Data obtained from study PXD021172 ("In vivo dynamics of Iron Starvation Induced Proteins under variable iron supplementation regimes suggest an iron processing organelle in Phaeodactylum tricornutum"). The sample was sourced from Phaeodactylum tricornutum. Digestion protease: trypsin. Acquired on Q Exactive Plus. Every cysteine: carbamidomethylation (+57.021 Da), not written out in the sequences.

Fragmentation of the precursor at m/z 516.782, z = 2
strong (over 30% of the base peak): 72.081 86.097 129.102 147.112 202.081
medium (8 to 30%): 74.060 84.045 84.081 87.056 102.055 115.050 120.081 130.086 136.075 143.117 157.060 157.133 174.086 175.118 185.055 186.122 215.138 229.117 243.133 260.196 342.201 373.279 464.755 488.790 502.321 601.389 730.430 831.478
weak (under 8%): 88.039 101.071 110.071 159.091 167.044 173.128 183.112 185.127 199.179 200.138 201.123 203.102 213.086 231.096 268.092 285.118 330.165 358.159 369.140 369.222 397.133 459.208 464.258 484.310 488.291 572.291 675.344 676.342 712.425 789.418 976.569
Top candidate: SNTEVELLK 99%
Mods: none | Theoretical neutral mass: 1031.5499 Da | Intensity explained: 72% | Cleavages seen: 7 of 8 | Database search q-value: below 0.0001 | Source protein: Annexin (PHATR_44109, B5Y5D4) | Location: 126-134 | Species: Phaeodactylum tricornutum | Order not fixed by the main ion series: S1-N2
Marked peaks: 86.10 is immonium L/I; 147.11 is y1; 202.08 is b2; 129.10 is y1-H2O; 72.08 is immonium V; 601.39 is y5; 260.20 is y2; 84.08 is immonium K-NH3; 130.09 is y1-NH3; 185.06 is b2-NH3; 831.48 is y7; 84.05 is immonium E-H2O; 373.28 is y3; 730.43 is y6; 502.32 is y4; 342.20 is int VEL; 102.06 is immonium E; 229.12 is int EV; 243.13 is int EL; 87.06 is immonium N; 215.14 is int EL-CO; 74.06 is immonium T; 464.76 is y8-NH3++; 174.09 is a2; 213.09 is int TE-H2O; 231.10 is int TE; 459.21 is int TEVE; 201.12 is int EV-CO; 464.26 is y8-H2O++; 285.12 is b3-H2O; 358.16 is int EVE; 330.17 is int TEV; 203.10 is int TE-CO; 484.31 is y4-H2O; 712.43 is y6-H2O